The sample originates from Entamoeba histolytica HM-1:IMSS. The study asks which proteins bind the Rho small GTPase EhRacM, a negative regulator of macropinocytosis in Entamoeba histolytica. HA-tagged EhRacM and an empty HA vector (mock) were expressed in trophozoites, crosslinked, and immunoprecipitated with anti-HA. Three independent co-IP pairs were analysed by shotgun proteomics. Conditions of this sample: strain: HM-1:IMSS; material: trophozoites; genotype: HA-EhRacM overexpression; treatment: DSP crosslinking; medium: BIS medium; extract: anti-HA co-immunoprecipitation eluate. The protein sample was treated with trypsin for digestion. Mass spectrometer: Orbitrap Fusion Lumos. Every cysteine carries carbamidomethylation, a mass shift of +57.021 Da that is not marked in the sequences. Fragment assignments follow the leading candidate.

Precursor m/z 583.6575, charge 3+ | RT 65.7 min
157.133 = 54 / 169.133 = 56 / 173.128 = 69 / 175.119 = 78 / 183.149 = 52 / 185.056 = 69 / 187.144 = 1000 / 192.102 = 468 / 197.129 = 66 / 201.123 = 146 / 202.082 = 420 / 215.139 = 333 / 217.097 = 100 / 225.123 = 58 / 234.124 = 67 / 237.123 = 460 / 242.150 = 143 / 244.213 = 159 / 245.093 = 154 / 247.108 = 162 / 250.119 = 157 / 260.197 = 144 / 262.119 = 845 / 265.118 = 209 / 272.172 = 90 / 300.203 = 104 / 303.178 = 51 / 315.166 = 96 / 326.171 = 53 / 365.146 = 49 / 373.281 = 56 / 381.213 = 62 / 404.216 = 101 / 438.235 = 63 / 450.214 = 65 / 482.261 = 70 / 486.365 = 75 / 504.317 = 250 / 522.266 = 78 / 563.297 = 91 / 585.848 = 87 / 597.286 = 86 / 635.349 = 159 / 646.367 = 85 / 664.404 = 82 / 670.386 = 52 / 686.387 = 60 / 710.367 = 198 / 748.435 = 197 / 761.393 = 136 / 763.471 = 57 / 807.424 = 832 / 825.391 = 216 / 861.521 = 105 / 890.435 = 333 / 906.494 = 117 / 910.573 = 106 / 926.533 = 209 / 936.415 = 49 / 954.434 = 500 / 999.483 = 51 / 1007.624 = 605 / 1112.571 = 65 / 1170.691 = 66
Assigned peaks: 187.144 = y3^2, 237.123 = a2, 247.108 = b2-18, 260.197 = y2, 265.118 = b2, 315.166 = internal ISN, 365.146 = internal SNY, 373.281 = y3, 486.365 = y4, 504.317 = y9^2, 522.266 = internal PSSHL, 585.848 = y10^2, 635.349 = internal PSSHLL, 686.387 = y12^2, 910.573 = y8, 1007.624 = y9, 1170.691 = y10
Peptide call: YTISNYPSSHLLILK (0.99)
Modified residues: none; Formula: C82H129N19O23; Calculated monoisotopic mass: 1747.9509 Da; Error: -0.1 ppm; Share of listed intensity explained: 32%; Protein's organism: Entamoeba histolytica; Neutral mass: 1747.951 Da; Stretches of unproven order: Y1-T2, S4-N5, S8-L11, L14-K15
Probably co-isolated: FNVPIDTSFK, charge 2, m/z 584.31; its peaks: 262.119 = b2, 381.213 = y3, 482.261 = y4, 597.286 = y5, 807.424 = y7, 906.494 = y8